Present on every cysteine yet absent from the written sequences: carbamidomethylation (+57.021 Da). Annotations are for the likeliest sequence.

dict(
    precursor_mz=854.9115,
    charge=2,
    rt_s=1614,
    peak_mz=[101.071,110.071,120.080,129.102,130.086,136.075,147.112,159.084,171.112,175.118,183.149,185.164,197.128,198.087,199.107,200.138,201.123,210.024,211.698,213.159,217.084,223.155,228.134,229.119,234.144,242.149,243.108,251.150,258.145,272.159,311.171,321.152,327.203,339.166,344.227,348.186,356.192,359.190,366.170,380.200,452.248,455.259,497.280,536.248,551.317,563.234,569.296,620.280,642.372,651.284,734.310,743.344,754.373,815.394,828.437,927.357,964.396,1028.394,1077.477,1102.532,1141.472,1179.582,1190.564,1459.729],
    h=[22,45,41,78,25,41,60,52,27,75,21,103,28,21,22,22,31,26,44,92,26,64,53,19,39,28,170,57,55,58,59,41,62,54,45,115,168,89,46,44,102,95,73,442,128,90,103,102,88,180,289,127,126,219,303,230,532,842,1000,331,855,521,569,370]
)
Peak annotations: 147.112 y1+ | 234.144 y2+ | 348.186 y3+ | 536.248 y5+ | 651.284 y6+ | 927.357 y8+ | 1028.394 y9+ | 1141.472 y10+ | 213.159 b2+ | 327.203 b3+ | 455.259 b4+ | 129.102 y1-H2O+ | 130.086 y1-NH3+ | 734.310 y7-CH4SO+ | 964.396 y9-CH4SO+ | 1077.477 y10-CH4SO+ | 1190.564 y11-CH4SO+ | 551.317 b5-NH3+ | 185.164 a2+ | 356.192 int(LNQ) | 101.071 immonium Q
Peptide: VLNQLLTEM(ox)DGMNSK (very high, 99%)
Modified residues: oxidation on M9 | Calculated mass: 1707.8172 Da | Precursor mass error: -5.1 ppm | Share of listed intensity explained: 60% | Cleavages seen: 11 of 14

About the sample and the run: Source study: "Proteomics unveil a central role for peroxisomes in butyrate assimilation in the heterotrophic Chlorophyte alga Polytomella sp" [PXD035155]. The sample is from Polytomella sp. SAG 198.80. Sample details: strain: SAG 198.80; material: cells; medium: HBP medium with butyrate (1 gC/L); time: exponential growth phase. Proteins were digested with trypsin. The measurements were made on Q Exactive HF.